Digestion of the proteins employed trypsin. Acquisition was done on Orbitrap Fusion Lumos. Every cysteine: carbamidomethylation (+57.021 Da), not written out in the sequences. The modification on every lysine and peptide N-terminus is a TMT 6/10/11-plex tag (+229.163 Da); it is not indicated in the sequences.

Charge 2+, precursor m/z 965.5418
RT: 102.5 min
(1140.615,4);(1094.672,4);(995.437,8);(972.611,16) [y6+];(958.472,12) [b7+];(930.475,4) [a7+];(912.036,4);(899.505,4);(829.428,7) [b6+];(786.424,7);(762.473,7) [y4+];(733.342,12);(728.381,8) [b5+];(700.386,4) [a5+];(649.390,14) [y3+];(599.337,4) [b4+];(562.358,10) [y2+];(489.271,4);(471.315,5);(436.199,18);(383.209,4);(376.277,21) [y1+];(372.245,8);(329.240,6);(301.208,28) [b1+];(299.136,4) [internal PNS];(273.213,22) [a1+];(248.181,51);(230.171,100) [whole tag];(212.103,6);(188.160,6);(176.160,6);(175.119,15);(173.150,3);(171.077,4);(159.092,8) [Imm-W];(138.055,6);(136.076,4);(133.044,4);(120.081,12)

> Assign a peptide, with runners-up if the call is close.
{"APNSETEPLLSWK": 0.99}

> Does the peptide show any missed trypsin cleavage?
None present.